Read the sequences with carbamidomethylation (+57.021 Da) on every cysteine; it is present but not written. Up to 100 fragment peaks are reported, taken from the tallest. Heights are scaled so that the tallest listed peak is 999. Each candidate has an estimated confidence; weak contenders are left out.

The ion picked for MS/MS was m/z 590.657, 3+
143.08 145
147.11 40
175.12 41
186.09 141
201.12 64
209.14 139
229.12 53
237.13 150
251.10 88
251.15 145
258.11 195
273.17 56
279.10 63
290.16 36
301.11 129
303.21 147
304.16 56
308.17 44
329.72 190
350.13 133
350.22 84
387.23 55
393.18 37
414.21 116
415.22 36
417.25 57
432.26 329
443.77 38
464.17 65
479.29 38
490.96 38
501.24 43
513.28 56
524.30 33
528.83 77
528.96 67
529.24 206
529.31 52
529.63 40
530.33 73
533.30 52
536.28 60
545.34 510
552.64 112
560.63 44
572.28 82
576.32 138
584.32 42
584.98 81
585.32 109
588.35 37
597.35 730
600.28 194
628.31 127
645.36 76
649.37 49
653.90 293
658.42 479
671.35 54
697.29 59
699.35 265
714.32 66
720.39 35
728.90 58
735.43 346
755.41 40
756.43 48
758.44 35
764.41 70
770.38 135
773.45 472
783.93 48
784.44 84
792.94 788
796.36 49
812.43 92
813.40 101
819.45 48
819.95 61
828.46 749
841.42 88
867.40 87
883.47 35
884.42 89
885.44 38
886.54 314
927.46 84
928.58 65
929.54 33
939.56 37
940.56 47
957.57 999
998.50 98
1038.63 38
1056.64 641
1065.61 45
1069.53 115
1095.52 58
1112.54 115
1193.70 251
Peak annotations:
147.11 y1
186.09 b2
201.12 int. LD-CO
209.14 int. HV-CO
229.12 int. LD
237.13 int. HV
251.10 int. DY-CO
251.15 int. LH
273.17 y4^2+
279.10 int. DY
301.11 b3
303.21 y2
308.17 int. HVA
329.72 y5^2+
350.13 int. ADY
350.22 int. LHV
387.23 y6^2+
414.21 int. YLH
432.26 y3
443.77 y7^2+
464.17 b4
479.29 y8^2+
528.83 y9^2+
528.96 y13^3+
529.24 int. DYLH
545.34 y4
552.64 y14^3+
584.98 prec-NH3^3+
585.32 prec-NH3^3+ isotope
588.35 y10-H2O^2+
597.35 y10^2+
653.90 y11^2+
658.42 y5
714.32 b6
735.43 y12^2+
756.43 y6-NH3
773.45 y6
783.93 y13-H2O^2+
784.44 y13-H2O^2+ isotope
792.94 y13^2+
812.43 b14^2+
819.45 y14-H2O^2+
819.95 y14-NH3^2+
828.46 y14^2+
884.42 b8
886.54 y7
939.56 y8-H2O
957.57 y8
1038.63 y9-H2O
1056.64 y9
1112.54 b10
1193.70 y10
Assignment: [+43.0058]-AADYLHVALDLLERK
Certainty: 0.99
Elemental formula: C79H128N22O24; Matched intensity: 75%; Protein's organism: Homo sapiens; Neutral mass: 1768.949 Da; Stretches of unproven order: none

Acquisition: Sample: Homo sapiens. Experimental condition: strain: NB4; material: cells; medium: RPMI-1640; method: label-free nanoLC-MS/MS, Q Exactive, Top10 HCD. For digestion, trypsin was used. Fragmentation technique: HCD.